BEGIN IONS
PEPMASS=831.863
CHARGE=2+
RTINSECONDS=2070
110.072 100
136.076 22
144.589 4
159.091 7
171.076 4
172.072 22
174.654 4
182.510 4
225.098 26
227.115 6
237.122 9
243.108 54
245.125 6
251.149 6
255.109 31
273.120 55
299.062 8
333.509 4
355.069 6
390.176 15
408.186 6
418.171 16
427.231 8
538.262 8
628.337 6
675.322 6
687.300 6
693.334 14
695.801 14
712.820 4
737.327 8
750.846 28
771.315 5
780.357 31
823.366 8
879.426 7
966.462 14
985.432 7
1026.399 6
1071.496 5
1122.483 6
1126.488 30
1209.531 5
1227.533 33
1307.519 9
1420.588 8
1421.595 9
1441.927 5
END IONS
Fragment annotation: y2 at 243.11, y4 at 427.23, y6 at 693.33, y7 at 780.36, y8 at 879.43, y9 at 966.46, y10 at 1126.49, y11 at 1227.53, y12 2+ at 695.80, b2 at 172.07, b3 at 273.12, b12 at 1307.52, b13 at 1420.59, y2-H2O at 225.10, y5-H2O at 538.26, y6-H2O at 675.32, y11-H2O at 1209.53, y13-H2O 2+ at 737.33, b3-H2O at 255.11, b4-H2O at 418.17, a3 at 245.13, internal LH at 251.15, immonium H at 110.07, immonium Y at 136.08, b13 isotope at 1421.60
Peptide: GNTYTC(cam)SVSHEALHS - 99%
Modified residues: carbamidomethylation on C6
Molecular formula: C68H103N21O26S
Precursor neutral mass: 1661.711 Da
Residues the ladder does not order: G1-N2, H10-E11, H14-S15

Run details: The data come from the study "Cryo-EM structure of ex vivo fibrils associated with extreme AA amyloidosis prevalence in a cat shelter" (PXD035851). Biological source: Felis catus. Kidney amyloid fibrils extracted by collagenase digestion, Tris-EDTA homogenisation and water extraction; urea/DTT solubilised, alkylated, trypsin digested, C18 cleanup; nanoLC C18 70 min gradient, Q Exactive positive mode, top-10 HCD DDA. Sample details: strain: domestic short hair; material: kidney; health: AA amyloidosis with renal failure; setting: animal shelter. The proteins underwent trypsin digestion. Spectra from Q Exactive, fragmentation method HCD.